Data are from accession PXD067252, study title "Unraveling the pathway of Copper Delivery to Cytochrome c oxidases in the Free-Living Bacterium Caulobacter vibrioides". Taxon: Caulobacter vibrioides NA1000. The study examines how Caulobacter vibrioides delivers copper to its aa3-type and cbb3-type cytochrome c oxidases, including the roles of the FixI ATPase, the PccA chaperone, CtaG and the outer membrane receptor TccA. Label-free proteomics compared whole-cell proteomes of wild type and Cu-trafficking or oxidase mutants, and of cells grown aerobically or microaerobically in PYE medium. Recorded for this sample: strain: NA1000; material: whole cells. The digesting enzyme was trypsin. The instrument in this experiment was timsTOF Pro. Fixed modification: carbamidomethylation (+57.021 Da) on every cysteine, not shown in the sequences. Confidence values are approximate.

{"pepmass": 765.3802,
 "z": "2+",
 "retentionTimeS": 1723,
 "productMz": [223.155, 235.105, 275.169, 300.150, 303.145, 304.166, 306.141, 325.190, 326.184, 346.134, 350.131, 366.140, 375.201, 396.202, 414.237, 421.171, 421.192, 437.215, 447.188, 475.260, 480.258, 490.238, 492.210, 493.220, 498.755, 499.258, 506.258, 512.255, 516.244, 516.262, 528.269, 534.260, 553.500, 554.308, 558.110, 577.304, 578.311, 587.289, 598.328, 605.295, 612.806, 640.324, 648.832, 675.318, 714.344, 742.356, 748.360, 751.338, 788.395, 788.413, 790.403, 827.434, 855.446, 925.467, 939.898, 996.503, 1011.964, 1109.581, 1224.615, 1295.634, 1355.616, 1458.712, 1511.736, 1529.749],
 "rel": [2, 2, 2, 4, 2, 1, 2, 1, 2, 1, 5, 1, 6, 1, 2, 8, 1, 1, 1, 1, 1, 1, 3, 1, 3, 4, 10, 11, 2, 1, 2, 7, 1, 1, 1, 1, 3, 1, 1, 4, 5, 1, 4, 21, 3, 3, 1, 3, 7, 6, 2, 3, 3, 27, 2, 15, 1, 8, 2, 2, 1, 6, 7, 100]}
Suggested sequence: AYADLAHIYHAER
Posterior probability: 99%
Alternatives: none close
Chemical formula: C69H100N20O20 | Monoisotopic mass: 1528.7423 Da | Explained intensity: 75% | Bonds covered: 12 of 12 | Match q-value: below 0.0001 | Source protein: Guanylate kinase (gmk, Q9A7N9) | Location: 180-192 | Precursor neutral mass: 1528.746 Da | Order not shown by the fragments: none
Fragment matches:
ion	m/z
b2	235.11
y2	304.17
b3	306.14
y3	375.20
b4	421.17
int DLAH	437.22
y8-NH3 2+	490.24
y8 2+	498.76
y8 2+ isotope	499.26
y4	512.26
b5-H2O	516.24
b5	534.26
a6	577.30
b6-H2O	587.29
b6	605.30
y10 2+	612.81
y5	675.32
b7	742.36
y6	788.41
b8	855.45
y7	925.47
y8	996.50
y9	1109.58
y10	1224.62
y11	1295.63
b12	1355.62
y12	1458.71
parent	1529.75